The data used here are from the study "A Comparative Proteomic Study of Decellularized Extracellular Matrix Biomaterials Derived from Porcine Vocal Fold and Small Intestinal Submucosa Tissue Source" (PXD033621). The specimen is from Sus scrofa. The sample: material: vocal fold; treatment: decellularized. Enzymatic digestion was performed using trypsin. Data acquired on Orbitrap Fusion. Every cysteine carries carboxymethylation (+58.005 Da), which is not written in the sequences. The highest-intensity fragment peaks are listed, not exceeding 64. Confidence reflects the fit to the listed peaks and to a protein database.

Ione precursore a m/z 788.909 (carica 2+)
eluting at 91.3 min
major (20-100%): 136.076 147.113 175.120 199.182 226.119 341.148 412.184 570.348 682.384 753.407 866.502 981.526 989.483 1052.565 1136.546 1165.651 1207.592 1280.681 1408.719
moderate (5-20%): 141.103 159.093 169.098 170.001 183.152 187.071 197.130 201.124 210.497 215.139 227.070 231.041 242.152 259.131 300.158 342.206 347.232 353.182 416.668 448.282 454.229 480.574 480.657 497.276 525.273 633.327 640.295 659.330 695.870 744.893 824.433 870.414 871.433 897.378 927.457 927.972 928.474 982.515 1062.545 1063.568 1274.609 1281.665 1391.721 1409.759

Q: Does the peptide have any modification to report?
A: No modification to report.

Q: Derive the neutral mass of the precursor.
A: 1575.803 Da, from (m/z − 1.00728) × 2.

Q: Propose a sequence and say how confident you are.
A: APQDLADLAAYTSLK
Assignment confidence: high

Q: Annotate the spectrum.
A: 1052.565 is y10, 753.407 is y7, 981.526 is y9, 1280.681 is y12, 136.076 is immonium Y, 412.184 is b4, 1165.651 is y11, 682.384 is y6, 341.148 is int(PQD), 147.113 is y1, 866.502 is y8, 226.119 is int(PQ), 1408.719 is y13, 448.282 is y4, 525.273 is b5, 201.124 is int(SL), 497.276 is a5, 744.893 is y14-NH3^2+, 169.098 is b2, 347.232 is y3, 141.103 is a2, 187.071 is int(AD), 1391.721 is y13-NH3, 300.158 is int(DLA), 454.229 is int(PQDL), 695.870 is y13-H2O^2+, 640.295 is int(PQDLAD)

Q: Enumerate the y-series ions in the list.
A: y1, y3, y4, y6, y7, y8, y9, y10, y11, y12 and y13.

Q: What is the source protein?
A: Laminin subunit alpha-5 (A0A480YRQ6), residues 2756 to 2770; number of other genes with the same peptide: 16.

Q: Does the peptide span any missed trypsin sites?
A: Zero.

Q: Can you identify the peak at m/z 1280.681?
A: mz=1280.681; ion=y12; description=the last 12 residues (DLADLAAYTSLK), charge 1+